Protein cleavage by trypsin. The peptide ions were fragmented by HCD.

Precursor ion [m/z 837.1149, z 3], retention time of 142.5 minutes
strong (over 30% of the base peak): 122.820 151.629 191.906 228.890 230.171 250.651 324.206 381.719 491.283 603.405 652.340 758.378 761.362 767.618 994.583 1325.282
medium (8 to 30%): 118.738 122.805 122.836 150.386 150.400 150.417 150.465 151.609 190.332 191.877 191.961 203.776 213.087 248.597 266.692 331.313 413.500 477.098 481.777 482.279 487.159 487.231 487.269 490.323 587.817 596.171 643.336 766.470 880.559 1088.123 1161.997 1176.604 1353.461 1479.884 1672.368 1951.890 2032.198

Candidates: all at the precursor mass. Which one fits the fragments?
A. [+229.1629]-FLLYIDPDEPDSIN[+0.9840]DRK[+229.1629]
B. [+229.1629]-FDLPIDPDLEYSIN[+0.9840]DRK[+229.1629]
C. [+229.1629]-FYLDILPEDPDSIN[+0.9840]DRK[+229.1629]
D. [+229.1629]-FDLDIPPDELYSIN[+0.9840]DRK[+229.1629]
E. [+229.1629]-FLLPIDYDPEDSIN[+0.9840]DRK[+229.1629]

Answer: A ([+229.1629]-FLLYIDPDEPDSIN[+0.9840]DRK[+229.1629]). Looking at matched b and y ions, we get 11 for A, 4 for B, 7 for C, 4 for D and 7 for E.

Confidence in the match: 95%
Peak identities:
y2 2+: 266.692
y3 2+: 324.206
y4 2+: 381.719
y6 2+: 481.777
y8 2+: 587.817
y9 2+: 652.340
y11 2+: 758.378
b2: 490.323
b3: 603.405
b4: 766.470
b6: 994.583
y9-H2O 2+: 643.336
intact tag: 230.171
y6 2+ isotope: 482.279